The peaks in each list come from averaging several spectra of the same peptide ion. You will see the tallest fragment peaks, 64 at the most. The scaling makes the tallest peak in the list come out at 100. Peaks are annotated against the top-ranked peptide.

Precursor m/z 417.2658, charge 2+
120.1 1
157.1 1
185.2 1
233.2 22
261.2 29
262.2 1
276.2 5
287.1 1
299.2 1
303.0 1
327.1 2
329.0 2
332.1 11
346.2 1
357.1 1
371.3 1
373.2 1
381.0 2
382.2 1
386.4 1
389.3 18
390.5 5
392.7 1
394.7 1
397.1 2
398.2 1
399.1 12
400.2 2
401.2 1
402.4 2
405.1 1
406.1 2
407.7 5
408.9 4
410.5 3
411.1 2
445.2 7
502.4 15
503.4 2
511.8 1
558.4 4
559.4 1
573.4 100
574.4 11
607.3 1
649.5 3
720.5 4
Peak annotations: a2 (233.2); b2 (261.2); y2 (276.2); b3 (332.1); y3 (389.3); b4 (445.2); y4 (502.4); y4 13C (503.4); b5 (558.4); b5 13C (559.4); y5 (573.4); y5 13C (574.4); y6 (720.5)
Call: IFAILTR
Posterior probability: 99%
Mods: none
Calculated monoisotopic mass: 832.5171 Da
Matched intensity: 76%
Organism: Schizosaccharomyces pombe

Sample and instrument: The specimen is from Schizosaccharomyces pombe. Peptides were fragmented with CID. Fragment masses are of low resolution, good to about 0.5 m/z.